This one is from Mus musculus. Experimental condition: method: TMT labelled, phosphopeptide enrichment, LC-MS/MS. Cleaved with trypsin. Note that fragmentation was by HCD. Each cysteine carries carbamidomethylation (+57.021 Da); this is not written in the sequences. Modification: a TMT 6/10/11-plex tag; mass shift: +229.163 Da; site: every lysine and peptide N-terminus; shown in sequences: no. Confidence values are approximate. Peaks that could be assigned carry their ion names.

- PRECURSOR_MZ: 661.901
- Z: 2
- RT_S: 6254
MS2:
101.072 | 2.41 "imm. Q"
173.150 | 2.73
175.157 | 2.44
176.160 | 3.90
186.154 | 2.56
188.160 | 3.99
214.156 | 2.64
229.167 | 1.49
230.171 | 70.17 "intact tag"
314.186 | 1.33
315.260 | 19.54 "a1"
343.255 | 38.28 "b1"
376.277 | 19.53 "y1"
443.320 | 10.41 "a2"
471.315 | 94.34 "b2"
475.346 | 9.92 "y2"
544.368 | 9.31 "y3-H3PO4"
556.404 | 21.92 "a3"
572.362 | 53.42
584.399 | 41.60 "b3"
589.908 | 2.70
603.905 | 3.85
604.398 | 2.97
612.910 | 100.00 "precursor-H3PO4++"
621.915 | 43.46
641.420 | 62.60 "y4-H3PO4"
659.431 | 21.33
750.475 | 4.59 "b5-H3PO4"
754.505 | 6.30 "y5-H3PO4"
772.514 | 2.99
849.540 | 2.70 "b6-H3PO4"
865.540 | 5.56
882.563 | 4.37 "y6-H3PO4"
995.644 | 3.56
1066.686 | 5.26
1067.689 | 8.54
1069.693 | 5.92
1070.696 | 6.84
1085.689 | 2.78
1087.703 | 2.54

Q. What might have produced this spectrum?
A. LQIPS(ph)VK
Certainty: 99%

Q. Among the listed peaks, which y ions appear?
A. y1 and y2.